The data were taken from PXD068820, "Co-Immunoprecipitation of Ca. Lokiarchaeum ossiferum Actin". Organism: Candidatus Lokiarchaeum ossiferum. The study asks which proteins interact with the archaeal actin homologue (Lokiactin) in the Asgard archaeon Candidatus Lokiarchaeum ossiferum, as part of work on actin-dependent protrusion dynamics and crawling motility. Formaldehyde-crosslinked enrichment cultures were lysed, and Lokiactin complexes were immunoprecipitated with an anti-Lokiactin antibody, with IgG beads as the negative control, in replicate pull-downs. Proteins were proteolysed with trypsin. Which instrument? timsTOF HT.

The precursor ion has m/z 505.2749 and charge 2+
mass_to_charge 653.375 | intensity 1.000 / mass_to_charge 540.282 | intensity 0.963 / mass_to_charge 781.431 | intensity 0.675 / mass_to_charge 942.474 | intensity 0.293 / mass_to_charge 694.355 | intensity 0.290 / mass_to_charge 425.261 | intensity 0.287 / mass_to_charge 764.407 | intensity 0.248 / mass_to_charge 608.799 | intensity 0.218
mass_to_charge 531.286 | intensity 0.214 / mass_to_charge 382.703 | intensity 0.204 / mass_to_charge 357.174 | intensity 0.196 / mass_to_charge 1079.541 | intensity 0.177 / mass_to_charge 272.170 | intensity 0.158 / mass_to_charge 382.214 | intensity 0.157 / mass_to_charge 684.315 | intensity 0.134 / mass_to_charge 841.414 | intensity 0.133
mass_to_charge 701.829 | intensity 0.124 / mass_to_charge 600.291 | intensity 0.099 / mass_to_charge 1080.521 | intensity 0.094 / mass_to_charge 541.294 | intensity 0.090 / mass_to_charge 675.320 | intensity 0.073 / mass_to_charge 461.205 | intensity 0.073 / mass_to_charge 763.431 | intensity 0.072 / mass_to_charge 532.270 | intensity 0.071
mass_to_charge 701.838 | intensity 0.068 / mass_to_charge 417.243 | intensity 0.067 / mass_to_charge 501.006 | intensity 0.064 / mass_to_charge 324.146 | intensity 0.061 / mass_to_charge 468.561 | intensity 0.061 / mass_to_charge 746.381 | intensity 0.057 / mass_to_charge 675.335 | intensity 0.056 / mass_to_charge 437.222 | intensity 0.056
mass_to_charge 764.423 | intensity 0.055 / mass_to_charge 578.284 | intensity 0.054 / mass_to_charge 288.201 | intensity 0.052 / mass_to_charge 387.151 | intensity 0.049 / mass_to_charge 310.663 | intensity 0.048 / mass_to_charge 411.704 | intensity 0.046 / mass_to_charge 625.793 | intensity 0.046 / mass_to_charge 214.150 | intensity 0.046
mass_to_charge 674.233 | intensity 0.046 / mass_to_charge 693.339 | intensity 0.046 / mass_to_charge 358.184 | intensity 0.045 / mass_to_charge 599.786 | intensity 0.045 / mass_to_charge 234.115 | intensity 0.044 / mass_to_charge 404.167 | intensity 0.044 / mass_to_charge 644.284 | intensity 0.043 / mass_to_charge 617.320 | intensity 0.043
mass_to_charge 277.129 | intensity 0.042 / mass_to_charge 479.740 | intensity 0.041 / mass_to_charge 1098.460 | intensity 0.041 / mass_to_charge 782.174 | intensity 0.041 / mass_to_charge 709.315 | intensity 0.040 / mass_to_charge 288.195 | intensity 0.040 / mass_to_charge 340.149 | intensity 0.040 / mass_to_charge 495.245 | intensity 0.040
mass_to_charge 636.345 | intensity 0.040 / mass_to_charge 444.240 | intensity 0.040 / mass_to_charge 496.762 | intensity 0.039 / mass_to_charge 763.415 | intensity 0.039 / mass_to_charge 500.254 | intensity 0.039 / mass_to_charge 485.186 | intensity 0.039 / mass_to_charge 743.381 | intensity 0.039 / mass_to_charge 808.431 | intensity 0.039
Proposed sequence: DLQIDLHR
Certainty: 0.98
PTMs: none
Elemental formula: C43H72N14O14
Calculated mass: 1008.5352 Da
Error: +0.0 ppm
Cleavages seen: 4 of 7
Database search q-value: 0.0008
Organism: Candidatus Lokiarchaeum
Order taken from the database: D1-L2, L6-R8
Labelled peaks:
y5: 653.375
y4: 540.282
y6: 781.431
y3: 425.261
y6-NH3: 764.407
y6-NH3^2: 382.703
b3: 357.174
y6-H2O^2: 382.214
b3-NH3: 340.149
y5-NH3: 636.345
parent-NH3^2: 496.762
y6-H2O: 763.415